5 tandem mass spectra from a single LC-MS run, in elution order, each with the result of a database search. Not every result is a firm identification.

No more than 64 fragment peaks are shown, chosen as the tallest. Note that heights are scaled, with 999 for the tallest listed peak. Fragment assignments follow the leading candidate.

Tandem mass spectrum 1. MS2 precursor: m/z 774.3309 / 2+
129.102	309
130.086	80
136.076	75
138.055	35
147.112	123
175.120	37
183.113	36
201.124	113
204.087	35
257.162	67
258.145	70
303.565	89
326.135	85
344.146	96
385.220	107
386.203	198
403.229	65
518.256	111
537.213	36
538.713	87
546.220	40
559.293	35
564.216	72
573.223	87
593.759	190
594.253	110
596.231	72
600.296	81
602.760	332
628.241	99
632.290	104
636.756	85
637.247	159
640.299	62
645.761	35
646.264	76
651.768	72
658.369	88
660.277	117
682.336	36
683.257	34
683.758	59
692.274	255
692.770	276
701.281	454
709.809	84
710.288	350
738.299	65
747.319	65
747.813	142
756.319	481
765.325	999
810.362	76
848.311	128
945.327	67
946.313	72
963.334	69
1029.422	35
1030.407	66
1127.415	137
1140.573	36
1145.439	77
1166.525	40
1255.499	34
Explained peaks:
ion	m/z
y_1-H2O	129.102
y_1-NH3	130.086
imm(Y)	136.076
y_1	147.112
a_2	201.124
y_2-H2O	257.162
y_2-NH3	258.145
b_3-H2O	326.135
b_3	344.146
y_3-H2O	385.220
y_3-NH3	386.203
y_3	403.229
y_4	518.256
y_8-H2O 2+	537.213
y_8 2+	546.220
b_9-H2O 2+	564.216
b_9 2+	573.223
y_9-H2O 2+	593.759
y_9-NH3 2+	594.253
y_9 2+	602.760
b_10-H2O 2+	628.241
b_10 2+	637.247
y_10-NH3 2+	651.768
y_10 2+	660.277
b_11-H2O 2+	692.274
b_11-NH3 2+	692.770
b_11 2+	701.281
y_11 2+	709.809
b_6	738.299
prec-H2O 2+	765.325
y_6	810.362
y_7-H2O	945.327
y_7-NH3	946.313
y_7	963.334
b_8	1030.407
b_9-H2O	1127.415
b_9	1145.439
b_10-H2O	1255.499
Peptide: EVDLKDYEDQQK and a calcium ion in place of two protons (+37.947 Da), position not fixed by the fragments
Match confidence: high
Source protein: Fibrinogen alpha chain (FGA, P02671)

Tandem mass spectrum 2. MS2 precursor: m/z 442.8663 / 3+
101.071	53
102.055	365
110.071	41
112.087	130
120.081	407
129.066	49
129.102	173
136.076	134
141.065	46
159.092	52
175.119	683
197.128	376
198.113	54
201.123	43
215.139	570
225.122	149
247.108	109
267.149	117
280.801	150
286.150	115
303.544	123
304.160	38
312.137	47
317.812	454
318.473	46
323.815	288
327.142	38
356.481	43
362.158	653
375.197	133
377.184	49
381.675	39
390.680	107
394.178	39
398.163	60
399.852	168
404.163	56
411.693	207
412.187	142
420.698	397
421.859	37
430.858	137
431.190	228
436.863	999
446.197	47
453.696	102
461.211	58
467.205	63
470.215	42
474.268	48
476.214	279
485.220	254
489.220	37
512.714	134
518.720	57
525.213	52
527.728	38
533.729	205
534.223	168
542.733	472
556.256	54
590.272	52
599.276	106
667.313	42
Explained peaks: -
Peptide: unassigned

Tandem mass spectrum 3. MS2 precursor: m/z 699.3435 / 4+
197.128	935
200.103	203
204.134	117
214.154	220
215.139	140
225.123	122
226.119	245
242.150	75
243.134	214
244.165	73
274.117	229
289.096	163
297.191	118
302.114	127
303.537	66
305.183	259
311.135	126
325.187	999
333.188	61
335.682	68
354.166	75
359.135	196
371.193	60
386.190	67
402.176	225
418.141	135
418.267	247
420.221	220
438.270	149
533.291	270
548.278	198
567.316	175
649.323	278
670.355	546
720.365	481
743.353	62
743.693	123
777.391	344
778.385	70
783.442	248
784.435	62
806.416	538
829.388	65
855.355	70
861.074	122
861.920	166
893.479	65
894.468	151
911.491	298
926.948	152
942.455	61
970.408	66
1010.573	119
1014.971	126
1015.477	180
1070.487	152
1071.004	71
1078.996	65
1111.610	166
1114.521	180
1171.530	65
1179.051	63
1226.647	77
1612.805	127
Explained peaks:
ion	m/z
b_2	197.128
AQ internal	200.103
y_2	204.134
QL-CO internal	214.154
IT internal	215.139
LE-H2O internal	225.123
QL internal	242.150
LE internal	243.134
QC(cam) internal	289.096
a_3	297.191
y_3	305.183
b_3	325.187
y_6 2+	335.682
QLE internal	371.193
C(cam)QE internal	418.141
y_4	418.267
b_4	438.270
y_5	533.291
b_5	567.316
y_6	670.355
y_19 3+	743.353
y_19 3+ isotope	743.693
y_7	783.442
y_14 2+	806.416
y_15-H2O 2+	861.920
y_8-H2O	893.479
y_8-NH3	894.468
y_8	911.491
y_9	1010.573
y_17 2+	1014.971
y_17 2+ isotope	1015.477
y_18-NH3 2+	1070.487
y_18 2+	1078.996
y_10	1111.610
y_19 2+	1114.521
y_20 2+	1179.051
y_11	1226.647
Peptide: (+26)-VAQLEAQC(cam)QEPC(cam)KDTVQIHDITGK
Match confidence: high
Source protein: Fibrinogen gamma chain (FGG, P02679)

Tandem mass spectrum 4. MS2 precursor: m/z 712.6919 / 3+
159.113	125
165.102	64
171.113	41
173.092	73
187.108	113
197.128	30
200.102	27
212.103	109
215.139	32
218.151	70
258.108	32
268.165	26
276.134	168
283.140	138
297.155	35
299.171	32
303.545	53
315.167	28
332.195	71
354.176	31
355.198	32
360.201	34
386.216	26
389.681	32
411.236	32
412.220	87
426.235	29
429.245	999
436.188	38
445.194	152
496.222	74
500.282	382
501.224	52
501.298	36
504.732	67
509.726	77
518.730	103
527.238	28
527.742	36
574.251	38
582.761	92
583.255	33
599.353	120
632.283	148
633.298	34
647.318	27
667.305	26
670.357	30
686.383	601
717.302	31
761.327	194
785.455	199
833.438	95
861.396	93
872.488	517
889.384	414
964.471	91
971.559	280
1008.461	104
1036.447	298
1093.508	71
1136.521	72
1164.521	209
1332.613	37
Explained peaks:
ion	m/z
VS-CO internal	159.113
VA internal	171.113
b_2	173.092
VS internal	187.108
b_3-H2O	212.103
y_2	218.151
EQ internal	258.108
VAP internal	268.165
QF internal	276.134
APN internal	283.140
y_3-NH3	315.167
y_3	332.195
APNA internal	354.176
SVAP internal	355.198
b_4	386.216
y_4-H2O	411.236
y_4-NH3	412.220
y_4	429.245
b_8-H2O 2+	436.188
b_8 2+	445.194
y_5	500.282
b_9-H2O 2+	509.726
b_9 2+	518.730
b_10-NH3 2+	574.251
b_10 2+	582.761
y_6	599.353
b_6	632.283
b_12-NH3 2+	667.305
y_7	686.383
b_7	761.327
y_8	785.455
a_8	861.396
y_9	872.488
b_8	889.384
y_10	971.559
a_9	1008.461
b_9	1036.447
a_10	1136.521
b_10	1164.521
b_12-H2O	1332.613
Peptide: ATGRN(deam)MEQFQVSVSVAPNAK isolated at M+1
Match confidence: high
Source protein: Inter-alpha-trypsin inhibitor heavy chain H4 (ITIH4, Q14624)

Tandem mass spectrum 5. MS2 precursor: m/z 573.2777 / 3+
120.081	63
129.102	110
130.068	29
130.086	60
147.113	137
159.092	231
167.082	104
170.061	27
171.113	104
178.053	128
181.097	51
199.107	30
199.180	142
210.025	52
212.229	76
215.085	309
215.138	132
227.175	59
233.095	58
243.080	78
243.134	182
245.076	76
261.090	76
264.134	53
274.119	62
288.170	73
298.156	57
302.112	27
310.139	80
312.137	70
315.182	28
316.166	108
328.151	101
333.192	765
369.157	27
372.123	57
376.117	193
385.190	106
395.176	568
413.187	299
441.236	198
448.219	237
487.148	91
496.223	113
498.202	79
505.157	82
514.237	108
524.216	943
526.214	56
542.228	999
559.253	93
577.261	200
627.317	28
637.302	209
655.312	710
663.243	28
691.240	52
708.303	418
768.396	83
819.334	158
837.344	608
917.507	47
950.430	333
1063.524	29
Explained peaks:
ion	m/z
y_1-H2O	129.102
a_1	130.068
y_1-NH3	130.086
y_1	147.113
imm(W)	159.092
PT-CO internal	171.113
PT-H2O internal	181.097
PT internal	199.107
LL-CO internal	199.180
b_2	215.085
EL-CO internal	215.138
LL internal	227.175
EM-CO internal	233.095
EM-H2O internal	243.080
EL internal	243.134
ED internal	245.076
EM internal	261.090
DW-CO internal	274.119
DW internal	302.112
PTE-H2O internal	310.139
b_3	312.137
y_2-H2O	315.182
y_2-NH3	316.166
PTE internal	328.151
y_2	333.192
MED internal	376.117
a_4	385.190
b_4-H2O	395.176
b_4	413.187
PTEL internal	441.236
y_3	448.219
EMED internal	505.157
a_5	514.237
b_5-H2O	524.216
b_5	542.228
y_4-H2O	559.253
y_4	577.261
a_6	627.317
b_6-H2O	637.302
b_6	655.312
y_5	708.303
b_7	768.396
y_6-H2O	819.334
y_6	837.344
y_7	950.430
Peptide: (+26)-MGPTELLIEMEDWK
Match confidence: high
Source protein: Fibrinogen beta chain (FGB, P02675)

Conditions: Organism of origin: Homo sapiens. The sample: material: aortic valve leaflet; extract: 4 M guanidine hydrochloride extract (core matrisome), deglycosylated. enzyme=trypsin. MS2 spectra: HCD, acquired on Q Exactive HF.